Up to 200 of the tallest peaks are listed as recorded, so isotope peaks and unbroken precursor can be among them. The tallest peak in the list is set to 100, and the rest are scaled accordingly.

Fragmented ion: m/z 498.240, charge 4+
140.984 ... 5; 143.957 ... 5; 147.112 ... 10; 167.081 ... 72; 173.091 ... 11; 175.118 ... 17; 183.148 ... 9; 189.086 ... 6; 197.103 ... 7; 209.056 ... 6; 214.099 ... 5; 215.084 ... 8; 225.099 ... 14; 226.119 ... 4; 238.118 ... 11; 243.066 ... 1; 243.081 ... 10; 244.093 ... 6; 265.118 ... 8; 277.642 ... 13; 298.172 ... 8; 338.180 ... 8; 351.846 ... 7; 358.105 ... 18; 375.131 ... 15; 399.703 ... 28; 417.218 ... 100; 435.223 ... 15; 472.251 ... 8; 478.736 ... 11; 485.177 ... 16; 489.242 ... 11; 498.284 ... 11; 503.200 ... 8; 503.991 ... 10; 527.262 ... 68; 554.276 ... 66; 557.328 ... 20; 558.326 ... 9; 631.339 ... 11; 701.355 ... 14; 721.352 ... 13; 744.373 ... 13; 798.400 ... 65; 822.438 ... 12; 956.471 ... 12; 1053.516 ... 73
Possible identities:
1. QMDQPLSHPSAPFHGNAR (0.99)
Mods: none
Calculated monoisotopic mass: 1988.9275 Da
Share of listed intensity explained: 68%
Bonds covered: 10 of 17
Observed mass: 1988.931 Da
Order taken from the database: Q1-D3, P5-H8, G15-A17
Peak identities: y1 = 175.118; internal SH-CO = 197.103; internal SH = 225.099; internal QP = 226.119; b2-NH3 = 243.081; internal DQ = 244.093; y5++ = 277.642; internal LSH = 338.180; y10+++ = 351.846; b3-NH3 = 358.105; b3 = 375.131; y7++ = 399.703; y4 = 417.218; y8++ = 435.223; y9++ = 478.736; b4-H2O = 485.177; y10++ = 527.262; y5 = 554.276; y6 = 701.355; y14++ = 744.373; y7 = 798.400; y9 = 956.471; y10 = 1053.516

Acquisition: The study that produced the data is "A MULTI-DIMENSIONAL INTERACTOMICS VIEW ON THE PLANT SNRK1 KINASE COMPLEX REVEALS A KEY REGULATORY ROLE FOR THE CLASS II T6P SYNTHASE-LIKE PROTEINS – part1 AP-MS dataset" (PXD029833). The sample is from Arabidopsis thaliana. GSrhino tag affinity purification on IgG magnetic beads from total protein extracts (some with DSP cross-linking or digitonin, or TAP), on-bead or in-solution Trypsin/Lys-C digestion, label-free LC-MS/MS on LTQ Orbitrap Velos or Q Exactive. The digest was prepared with trypsin.